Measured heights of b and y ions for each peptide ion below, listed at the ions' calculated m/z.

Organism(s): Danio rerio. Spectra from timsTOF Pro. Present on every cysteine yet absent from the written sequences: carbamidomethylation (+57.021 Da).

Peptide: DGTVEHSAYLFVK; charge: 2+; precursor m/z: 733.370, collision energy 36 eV
246.1812 640 y2
274.1034 602 b3
393.2496 653 y3
502.2144 512 b5
506.3337 871 y4
639.2733 756 b6
669.3970 256 y5
726.3053 141 b7
740.4341 435 y6
797.3424 935 b8
827.4662 999 y7
960.4058 551 b9
964.5251 448 y8
1073.4899 410 b10
1093.5676 833 y9
1192.6361 115 y10
1220.5582 500 b11
1319.6266 307 b12

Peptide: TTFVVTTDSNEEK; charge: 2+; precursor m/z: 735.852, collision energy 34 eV
203.1026 76 b2
350.1711 219 b3
405.1980 73 y3
449.2395 999 b4
519.2409 82 y4
548.3079 165 b5
606.2729 124 y5
649.3555 171 b6
721.2999 314 y6
750.4033 29 b7
822.3476 257 y7
865.4302 79 b8
923.3953 342 y8
1022.4637 212 y9
1121.5321 98 y10
1268.6005 117 y11

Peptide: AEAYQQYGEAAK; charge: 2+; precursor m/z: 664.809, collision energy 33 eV
201.0870 400 b2
272.1241 999 b3
289.1870 335 y3
418.2296 411 y4
435.1874 405 b4
475.2511 781 y5
563.2460 200 b5
638.3144 928 y6
691.3046 505 b6
766.3730 993 y7
854.3679 288 b7
894.4316 540 y8
911.3894 135 b8
1057.4949 129 y9
1128.5320 382 y10
1257.5746 65 y11

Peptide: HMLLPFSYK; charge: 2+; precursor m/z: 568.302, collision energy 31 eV
269.1067 814 b2
310.1761 568 y2
382.1907 868 b3
397.2082 656 y3
495.2748 793 b4
544.2766 206 y4
592.3276 82 b5
641.3293 999 y5
739.3960 128 b6
754.4134 185 y6
826.4280 58 b7
867.4975 128 y7
989.4913 49 b8
998.5380 313 y8

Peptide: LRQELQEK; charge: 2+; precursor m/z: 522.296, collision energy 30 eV
270.1924 760 b2
276.1554 310 y2
398.2510 676 b3
404.2140 338 y3
517.2980 127 y4
527.2936 492 b4
640.3777 999 b5
768.4363 760 b6
774.3992 281 y6
897.4789 155 b7

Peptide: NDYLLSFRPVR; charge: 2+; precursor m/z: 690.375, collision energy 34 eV
230.0771 182 b2
371.2401 454 y3
393.1405 981 b3
506.2245 999 b4
527.3412 82 y4
619.3086 173 b5
674.4097 82 y5
761.4417 91 y6
874.5258 291 y7
987.6098 318 y8
1009.5101 100 b8
1150.6731 109 y9
1205.6313 227 b10

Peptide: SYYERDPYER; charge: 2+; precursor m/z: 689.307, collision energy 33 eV
251.1026 140 b2
304.1616 262 y2
414.1660 165 b3
543.2086 280 b4
564.2776 646 y4
679.3046 165 y5
699.3097 61 b5
814.3366 999 b6
1074.4528 268 b8
1203.4952 134 b9

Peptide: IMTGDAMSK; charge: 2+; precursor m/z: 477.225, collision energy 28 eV
346.1795 710 b3
365.1853 473 y3
436.2224 657 y4
551.2494 999 y5
608.2708 683 y6
709.3185 118 y7
720.3055 460 b7
840.3590 762 y8

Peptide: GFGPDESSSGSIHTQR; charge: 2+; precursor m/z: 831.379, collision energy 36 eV
262.1186 202 b3
303.1775 247 y2
404.2252 382 y3
474.1983 337 b5
541.2841 999 y4
603.2409 101 b6
654.3682 202 y5
690.2729 281 b7
741.4002 270 y6
777.3050 303 b8
798.4217 112 y7
885.4537 348 y8
972.4857 258 y9
1059.5177 393 y10
1121.4746 449 b12
1258.5334 112 b13

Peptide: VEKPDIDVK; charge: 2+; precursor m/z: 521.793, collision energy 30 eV
229.1183 79 b2
246.1812 122 y2
357.2133 165 b3
361.2082 63 y3
454.2660 106 b4
474.2922 212 y4
569.2930 278 b5
589.3192 122 y5
686.3719 999 y6
797.4039 73 b7
814.4669 109 y7
896.4724 93 b8
943.5095 66 y8

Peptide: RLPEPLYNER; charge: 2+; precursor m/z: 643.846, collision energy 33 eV
270.1924 397 b2
304.1616 294 y2
367.2452 999 b3
418.2045 793 y3
496.2878 705 b4
581.2678 279 y4
593.3406 617 b5
706.4246 132 b6
791.4046 617 y6
869.4880 132 b7
920.4472 162 y7
983.5309 588 b8
1017.5000 132 y8
1112.5735 426 b9

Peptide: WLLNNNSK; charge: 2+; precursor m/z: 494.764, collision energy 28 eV
300.1707 116 b2
348.1877 126 y3
462.2307 107 y4
576.2736 485 y5
641.3406 582 b5
689.3577 999 y6
802.4417 475 y7